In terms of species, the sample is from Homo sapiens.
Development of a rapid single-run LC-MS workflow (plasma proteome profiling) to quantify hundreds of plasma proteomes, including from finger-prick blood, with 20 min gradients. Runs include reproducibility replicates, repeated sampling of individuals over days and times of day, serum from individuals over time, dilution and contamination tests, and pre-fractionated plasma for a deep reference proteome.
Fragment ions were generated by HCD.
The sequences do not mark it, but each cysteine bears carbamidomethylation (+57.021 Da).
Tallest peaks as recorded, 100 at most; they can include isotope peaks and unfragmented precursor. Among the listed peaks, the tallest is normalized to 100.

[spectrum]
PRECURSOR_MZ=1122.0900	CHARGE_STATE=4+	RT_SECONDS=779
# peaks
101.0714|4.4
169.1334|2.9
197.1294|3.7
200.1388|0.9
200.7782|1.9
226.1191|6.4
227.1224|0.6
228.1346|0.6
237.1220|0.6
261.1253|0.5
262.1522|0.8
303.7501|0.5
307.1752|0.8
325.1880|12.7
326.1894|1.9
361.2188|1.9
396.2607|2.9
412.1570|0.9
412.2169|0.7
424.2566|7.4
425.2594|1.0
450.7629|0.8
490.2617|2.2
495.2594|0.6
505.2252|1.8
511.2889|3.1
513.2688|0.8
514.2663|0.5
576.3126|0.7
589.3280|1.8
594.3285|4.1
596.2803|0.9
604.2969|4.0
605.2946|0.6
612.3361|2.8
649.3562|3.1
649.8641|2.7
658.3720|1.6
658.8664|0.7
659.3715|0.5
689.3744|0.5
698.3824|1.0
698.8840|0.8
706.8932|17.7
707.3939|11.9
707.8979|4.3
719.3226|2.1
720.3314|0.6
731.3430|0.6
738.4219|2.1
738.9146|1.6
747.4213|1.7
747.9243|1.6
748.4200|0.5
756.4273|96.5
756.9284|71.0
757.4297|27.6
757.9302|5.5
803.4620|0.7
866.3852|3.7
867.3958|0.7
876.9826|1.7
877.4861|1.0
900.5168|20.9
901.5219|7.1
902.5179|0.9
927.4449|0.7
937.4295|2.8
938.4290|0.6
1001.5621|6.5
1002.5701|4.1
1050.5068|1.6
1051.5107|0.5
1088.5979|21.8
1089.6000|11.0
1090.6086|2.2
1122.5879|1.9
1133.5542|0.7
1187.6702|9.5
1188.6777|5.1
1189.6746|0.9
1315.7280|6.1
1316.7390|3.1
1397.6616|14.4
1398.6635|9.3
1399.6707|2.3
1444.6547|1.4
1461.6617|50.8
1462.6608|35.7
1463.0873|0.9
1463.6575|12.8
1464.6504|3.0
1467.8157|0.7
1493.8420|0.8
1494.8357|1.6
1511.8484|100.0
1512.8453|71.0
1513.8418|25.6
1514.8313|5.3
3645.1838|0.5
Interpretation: NCELFEQLGEYKFQN[Deamidated]ALLVRYTKKVPQVSTPTLVEVSR
Confidence: 30%
Other possibilities: NCELFEQ[Deamidated]LGEYKFQNALLVRYTKKVPQVSTPTLVEVSR (15%); NCELFEQLGEYKFQ[Deamidated]NALLVRYTKKVPQVSTPTLVEVSR (15%); N[Deamidated]CELFEQLGEYKFQNALLVRYTKKVPQVSTPTLVEVSR (15%); anything else (25%)
The site of the modification is ambiguous.
Precursor neutral mass: 4484.331 Da
Peak labels (best match): {"101.0714": "imm(Q)", "169.1334": "internal VP-CO", "197.1294": "internal VP", "200.1388": "internal QV-CO", "226.1191": "internal PQ", "227.1224": "internal PQ+i", "228.1346": "internal QV", "237.1220": "y4-NH3(2+)", "262.1522": "y2", "325.1880": "internal VPQ", "326.1894": "internal VPQ+i", "361.2188": "y3", "412.2169": "internal PQVS", "424.2566": "internal VPQV", "425.2594": "internal VPQV+i", "450.7629": "y8(2+)", "490.2617": "y4", "513.2688": "internal PQVST", "589.3280": "y5", "594.3285": "y11(2+)", "649.3562": "y12-H2O(2+)", "649.8641": "y12-H2O(2+)+i", "658.3720": "y12(2+)", "698.3824": "y13-NH3(2+)", "698.8840": "y13-NH3(2+)+i", "706.8932": "y13(2+)", "707.3939": "y13(2+)+i", "707.8979": "y13(2+)+2i", "747.4213": "y14-H2O(2+)", "747.9243": "y14-H2O(2+)+i", "748.4200": "y14-H2O(2+)+2i", "756.4273": "y14(2+)", "756.9284": "y14(2+)+i", "757.4297": "y14(2+)+2i", "757.9302": "y14(2+)+3i", "803.4620": "y7", "900.5168": "y8", "901.5219": "y8+i", "902.5179": "y8+2i", "1001.5621": "y9", "1002.5701": "y9+i", "1088.5979": "y10", "1089.6000": "y10+i", "1090.6086": "y10+2i", "1187.6702": "y11", "1188.6777": "y11+i", "1189.6746": "y11+2i", "1315.7280": "y12", "1316.7390": "y12+i", "1493.8420": "y14-H2O", "1494.8357": "y14-NH3", "1511.8484": "y14", "1512.8453": "y14+i", "1513.8418": "y14+2i"}